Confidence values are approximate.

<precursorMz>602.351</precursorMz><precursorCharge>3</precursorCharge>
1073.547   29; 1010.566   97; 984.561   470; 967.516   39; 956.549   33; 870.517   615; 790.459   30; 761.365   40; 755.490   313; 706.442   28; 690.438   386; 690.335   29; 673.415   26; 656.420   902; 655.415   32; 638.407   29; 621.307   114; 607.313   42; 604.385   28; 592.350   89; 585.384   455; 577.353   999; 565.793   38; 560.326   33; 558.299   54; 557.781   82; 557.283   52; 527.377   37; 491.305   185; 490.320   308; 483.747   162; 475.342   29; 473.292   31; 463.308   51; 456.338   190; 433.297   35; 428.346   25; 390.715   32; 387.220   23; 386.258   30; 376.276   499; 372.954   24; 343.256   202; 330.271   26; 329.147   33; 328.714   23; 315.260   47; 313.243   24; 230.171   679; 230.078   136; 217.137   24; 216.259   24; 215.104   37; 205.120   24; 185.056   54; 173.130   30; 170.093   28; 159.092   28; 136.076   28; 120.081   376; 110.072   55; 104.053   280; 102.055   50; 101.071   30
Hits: {"[TMT6plex]-LIEAVDNMLSNK[TMT6plex]": "almost certain, 99%"}
Mods: a TMT 6/10/11-plex tag on the N-terminus and a TMT 6/10/11-plex tag on K12 | Molecular formula: C73[13C]8H139N17[15N]2O24S | Theoretical neutral mass: 1804.0170 Da | Share of listed intensity explained: 75% | Backbone bonds with an ion: 11 of 11 | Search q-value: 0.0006 | Protein: EH domain-containing protein 4 (EHD4, Q9H223) | Species: Homo sapiens | Neutral mass: 1804.031 Da | Stretches of unproven order: none
Fragment matches: {"577.353": "y3", "656.420": "b4", "230.171": "tag ion", "870.517": "b6", "376.276": "y1", "984.561": "b7", "585.384": "b3", "690.438": "y4", "755.490": "b5", "490.320": "y2", "104.053": "imm(M)", "343.256": "b1", "456.338": "b2", "230.078": "int. DN", "102.055": "imm(E)", "315.260": "a1", "215.104": "int. VD", "560.326": "y3-NH3", "329.147": "int. VDN", "473.292": "y2-NH3", "638.407": "b4-H2O", "673.415": "y4-NH3", "428.346": "a2"}

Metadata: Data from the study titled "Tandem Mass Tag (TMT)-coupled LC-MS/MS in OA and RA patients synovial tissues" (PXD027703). The sample originates from Homo sapiens. Sample details: run type: fraction series; material: synovial tissue; mixed groups: rheumatoid arthritis pools and osteoarthritis pools; extract: high pH reversed-phase peptide fraction. Protease used: trypsin. Precursors were fragmented using HCD; instrument: Q Exactive.